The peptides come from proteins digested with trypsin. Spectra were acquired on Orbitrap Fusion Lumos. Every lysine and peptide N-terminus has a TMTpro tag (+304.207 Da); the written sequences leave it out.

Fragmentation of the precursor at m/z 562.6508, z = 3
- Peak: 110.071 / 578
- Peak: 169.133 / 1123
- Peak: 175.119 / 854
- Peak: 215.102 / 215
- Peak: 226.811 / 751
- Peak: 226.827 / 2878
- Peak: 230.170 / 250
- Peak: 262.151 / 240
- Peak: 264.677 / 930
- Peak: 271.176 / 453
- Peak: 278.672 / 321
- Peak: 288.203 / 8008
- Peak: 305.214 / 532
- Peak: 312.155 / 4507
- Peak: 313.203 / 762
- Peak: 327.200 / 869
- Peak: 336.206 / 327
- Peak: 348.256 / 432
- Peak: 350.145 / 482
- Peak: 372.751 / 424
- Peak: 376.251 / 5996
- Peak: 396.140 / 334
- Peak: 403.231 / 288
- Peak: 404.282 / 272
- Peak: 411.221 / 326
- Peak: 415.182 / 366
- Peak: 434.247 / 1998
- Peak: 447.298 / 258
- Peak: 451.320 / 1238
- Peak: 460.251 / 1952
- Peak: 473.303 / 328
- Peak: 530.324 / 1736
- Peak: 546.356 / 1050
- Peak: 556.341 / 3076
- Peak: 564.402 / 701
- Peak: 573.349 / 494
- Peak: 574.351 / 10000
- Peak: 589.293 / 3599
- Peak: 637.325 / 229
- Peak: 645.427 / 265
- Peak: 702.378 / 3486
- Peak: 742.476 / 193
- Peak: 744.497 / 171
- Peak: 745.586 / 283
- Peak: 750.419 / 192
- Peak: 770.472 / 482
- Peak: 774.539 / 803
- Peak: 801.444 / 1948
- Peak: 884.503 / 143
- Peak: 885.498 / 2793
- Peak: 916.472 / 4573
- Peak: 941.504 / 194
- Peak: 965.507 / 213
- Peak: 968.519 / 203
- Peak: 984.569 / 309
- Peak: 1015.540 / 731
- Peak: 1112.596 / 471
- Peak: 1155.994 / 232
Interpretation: APTPVDVIEGDIR
Certainty: 0.99
Modifications: only the fixed ones
Elemental formula: C68[13C]7H125N17[15N]2O24
Calculated mass: 1684.9320 Da
Cleavages seen: 12 of 12
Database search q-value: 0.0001
Residues the ladder does not order: none
Annotated peaks: y1 at 175.12; int. VD at 215.10; y2-NH3 at 271.18; y2 at 288.20; tag ion at 305.21; int. PVD at 312.16; a1 at 348.26; b1 at 376.25; y3 at 403.23; int. PVDV at 411.22; int. IEGD at 415.18; y4 at 460.25; b2 at 473.30; a3 at 546.36; b3-H2O at 556.34; b3 at 574.35; y5 at 589.29; y6 at 702.38; a5 at 742.48; b5 at 770.47; y7 at 801.44; b6 at 885.50; y8 at 916.47; b7 at 984.57; y9 at 1015.54; y10 at 1112.60